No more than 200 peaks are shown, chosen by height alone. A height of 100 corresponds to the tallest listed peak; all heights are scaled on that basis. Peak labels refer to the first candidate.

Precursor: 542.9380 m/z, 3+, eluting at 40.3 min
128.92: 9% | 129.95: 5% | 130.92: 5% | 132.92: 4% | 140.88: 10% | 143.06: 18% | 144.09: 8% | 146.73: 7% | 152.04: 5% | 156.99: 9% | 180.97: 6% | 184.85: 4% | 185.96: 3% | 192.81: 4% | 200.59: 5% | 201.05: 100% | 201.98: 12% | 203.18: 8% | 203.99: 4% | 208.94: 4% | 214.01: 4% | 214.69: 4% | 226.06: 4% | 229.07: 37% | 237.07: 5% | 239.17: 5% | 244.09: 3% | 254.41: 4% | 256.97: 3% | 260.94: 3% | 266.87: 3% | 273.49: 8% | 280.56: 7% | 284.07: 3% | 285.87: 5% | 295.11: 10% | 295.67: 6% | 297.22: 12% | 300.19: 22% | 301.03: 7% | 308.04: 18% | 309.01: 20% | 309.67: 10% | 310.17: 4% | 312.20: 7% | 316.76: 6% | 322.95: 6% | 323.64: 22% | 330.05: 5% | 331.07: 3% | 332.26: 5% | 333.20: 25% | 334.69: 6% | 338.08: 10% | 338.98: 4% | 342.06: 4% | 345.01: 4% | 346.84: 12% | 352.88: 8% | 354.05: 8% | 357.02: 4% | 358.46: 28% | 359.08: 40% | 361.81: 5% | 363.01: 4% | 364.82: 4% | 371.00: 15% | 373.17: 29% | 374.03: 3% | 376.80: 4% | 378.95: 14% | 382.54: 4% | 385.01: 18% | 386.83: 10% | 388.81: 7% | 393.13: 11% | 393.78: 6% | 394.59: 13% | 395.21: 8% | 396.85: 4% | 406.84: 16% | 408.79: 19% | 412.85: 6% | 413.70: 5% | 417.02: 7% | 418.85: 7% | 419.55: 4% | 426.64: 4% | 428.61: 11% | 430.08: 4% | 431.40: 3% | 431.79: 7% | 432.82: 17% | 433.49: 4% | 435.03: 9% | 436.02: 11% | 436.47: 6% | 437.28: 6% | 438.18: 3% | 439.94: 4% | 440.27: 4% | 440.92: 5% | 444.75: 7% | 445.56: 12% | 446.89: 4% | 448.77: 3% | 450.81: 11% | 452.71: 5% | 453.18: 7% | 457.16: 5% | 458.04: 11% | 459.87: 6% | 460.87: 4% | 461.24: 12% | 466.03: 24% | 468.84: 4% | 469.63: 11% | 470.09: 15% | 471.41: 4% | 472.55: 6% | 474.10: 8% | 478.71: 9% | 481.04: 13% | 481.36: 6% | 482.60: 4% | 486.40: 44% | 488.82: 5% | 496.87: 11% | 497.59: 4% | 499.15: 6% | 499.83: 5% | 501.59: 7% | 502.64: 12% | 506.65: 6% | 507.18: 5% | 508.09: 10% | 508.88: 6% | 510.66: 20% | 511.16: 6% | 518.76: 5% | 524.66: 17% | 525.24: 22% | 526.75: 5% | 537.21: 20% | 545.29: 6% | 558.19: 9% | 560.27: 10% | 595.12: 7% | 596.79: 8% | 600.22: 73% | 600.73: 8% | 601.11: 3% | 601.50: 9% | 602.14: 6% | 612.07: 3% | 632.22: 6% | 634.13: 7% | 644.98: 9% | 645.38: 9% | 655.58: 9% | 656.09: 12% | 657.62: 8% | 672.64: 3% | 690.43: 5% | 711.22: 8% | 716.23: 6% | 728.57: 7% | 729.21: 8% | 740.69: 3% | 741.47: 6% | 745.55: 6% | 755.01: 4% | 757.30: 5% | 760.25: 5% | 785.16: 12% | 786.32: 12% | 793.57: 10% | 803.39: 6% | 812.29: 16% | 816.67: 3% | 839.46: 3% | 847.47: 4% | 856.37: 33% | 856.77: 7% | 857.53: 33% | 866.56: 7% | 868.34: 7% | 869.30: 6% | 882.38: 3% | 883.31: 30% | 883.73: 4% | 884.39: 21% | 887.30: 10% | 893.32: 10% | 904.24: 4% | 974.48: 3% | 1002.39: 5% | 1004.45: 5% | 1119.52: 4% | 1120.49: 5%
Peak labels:
333.20 y3 +GEK
470.09 y4 +H
812.29 y8
406.84 y8++
883.31 y9 +A
1119.52 y11 +HV
560.27 y11++
486.40 y14+++ +HEA
308.04 b3 +AVH
645.38 b6 +EAH
143.06 a2
508.09 b5 or b10++
Possible sequences: {"AVHEAHVAAEAAHGEK": "very strong, 99%"}
Modifications: none
Chemical formula: C69H107N23O23
Calculated monoisotopic mass: 1625.7910 Da
Organism: Cupriavidus necator

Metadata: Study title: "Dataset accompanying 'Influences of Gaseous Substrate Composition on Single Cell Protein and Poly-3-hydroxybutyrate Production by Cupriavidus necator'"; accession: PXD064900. Source species: Cupriavidus necator H16. Recorded for this sample: strain: H16 (ATCC 17699); material: cell pellet; medium: defined minimal medium DSM 55 modified. Peptides were produced with trypsin as the protease. For these measurements the instrument was Orbitrap Fusion Lumos. Fragment tolerance: 0.5 m/z.